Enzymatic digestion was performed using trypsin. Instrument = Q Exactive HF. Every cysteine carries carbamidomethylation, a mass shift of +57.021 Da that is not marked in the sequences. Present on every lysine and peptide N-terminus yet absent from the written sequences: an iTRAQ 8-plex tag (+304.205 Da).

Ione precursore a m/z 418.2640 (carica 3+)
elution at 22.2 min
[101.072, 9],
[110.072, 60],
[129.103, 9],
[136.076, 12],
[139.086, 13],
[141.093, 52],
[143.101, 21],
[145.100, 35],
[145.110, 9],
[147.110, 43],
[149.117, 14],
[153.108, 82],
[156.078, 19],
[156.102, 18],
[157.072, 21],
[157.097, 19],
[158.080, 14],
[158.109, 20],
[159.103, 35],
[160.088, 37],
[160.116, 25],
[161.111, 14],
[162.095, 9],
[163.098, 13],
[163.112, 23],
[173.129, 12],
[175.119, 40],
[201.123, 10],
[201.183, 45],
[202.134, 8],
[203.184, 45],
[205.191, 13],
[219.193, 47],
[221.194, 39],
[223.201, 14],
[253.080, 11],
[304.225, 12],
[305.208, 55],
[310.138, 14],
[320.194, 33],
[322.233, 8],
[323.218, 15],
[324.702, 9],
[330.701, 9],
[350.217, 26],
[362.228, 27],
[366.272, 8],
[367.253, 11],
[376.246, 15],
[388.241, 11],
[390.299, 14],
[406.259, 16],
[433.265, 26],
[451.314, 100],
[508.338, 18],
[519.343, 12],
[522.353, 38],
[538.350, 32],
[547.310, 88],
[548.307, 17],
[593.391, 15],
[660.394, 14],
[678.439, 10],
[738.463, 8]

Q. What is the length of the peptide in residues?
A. 7 amino acid residues.

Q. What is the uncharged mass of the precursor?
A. 1251.770 Da, where the mass equals 3 times (m/z − 1.00728).

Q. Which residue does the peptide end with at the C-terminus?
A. Lysine, i.e. K.

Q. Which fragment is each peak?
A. 305.21 is cleaved tag, 362.23 is b(1), 433.27 is b(2), 451.31 is y(1), 522.35 is y(2), 547.31 is b(3), 593.39 is y(3), 660.39 is b(4)

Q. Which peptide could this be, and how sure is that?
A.
- GANIAAK, secure, 99%

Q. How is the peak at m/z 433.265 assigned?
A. The peak at m/z 433.265 is b(2): the first 2 residues (GA), charge 1+.

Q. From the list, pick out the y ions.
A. y1, y2 and y3.